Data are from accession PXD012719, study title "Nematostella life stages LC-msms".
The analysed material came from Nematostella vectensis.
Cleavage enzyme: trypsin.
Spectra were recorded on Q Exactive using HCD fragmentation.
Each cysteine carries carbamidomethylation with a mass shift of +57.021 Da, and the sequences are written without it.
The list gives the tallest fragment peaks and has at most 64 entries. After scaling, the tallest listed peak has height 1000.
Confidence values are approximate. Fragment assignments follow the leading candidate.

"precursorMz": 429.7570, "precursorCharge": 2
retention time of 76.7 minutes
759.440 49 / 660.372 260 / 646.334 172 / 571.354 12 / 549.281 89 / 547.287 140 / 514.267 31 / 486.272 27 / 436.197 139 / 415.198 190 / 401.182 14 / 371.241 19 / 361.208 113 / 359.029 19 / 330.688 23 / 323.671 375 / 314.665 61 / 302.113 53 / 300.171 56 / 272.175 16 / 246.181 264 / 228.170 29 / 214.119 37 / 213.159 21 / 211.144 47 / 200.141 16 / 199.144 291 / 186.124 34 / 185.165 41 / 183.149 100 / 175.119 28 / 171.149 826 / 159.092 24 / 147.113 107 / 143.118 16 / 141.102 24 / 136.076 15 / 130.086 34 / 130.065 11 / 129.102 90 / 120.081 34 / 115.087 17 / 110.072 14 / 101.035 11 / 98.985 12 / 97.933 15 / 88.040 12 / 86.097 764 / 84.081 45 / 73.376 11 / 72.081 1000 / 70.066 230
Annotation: {"147.113": "y1 +K", "246.181": "y2 +V", "361.208": "y3 +D", "547.287": "y4 +W", "660.372": "y5 +I", "330.688": "y5++", "759.440": "y6 +V", "199.144": "b2 +VV", "129.102": "y1-H2O", "130.086": "y1-NH3", "228.170": "y2-H2O", "171.149": "a2", "185.165": "internal-VI-CO", "213.159": "internal-VI", "272.175": "internal-IW-CO", "300.171": "internal-IW", "302.113": "internal-WD", "401.182": "internal-WDV", "415.198": "internal-IWD", "514.267": "internal-VIWD", "72.081": "imm V", "84.081": "imm K-NH3", "86.097": "imm L/I", "88.040": "imm D", "159.092": "imm W"}
First choice: VVIWDVK
Est. probability: 99%
Other possibilities: -
Mods: none | Elemental formula: C42H67N9O10 | Calculated mass: 857.5011 Da | Bonds covered: 6 of 6 | Protein: Actin-related protein 2/3 complex subunit (NEMVEDRAFT_v1g236117, A7SZA7) | Species: Nematostella vectensis | Residues whose order the peaks leave open: none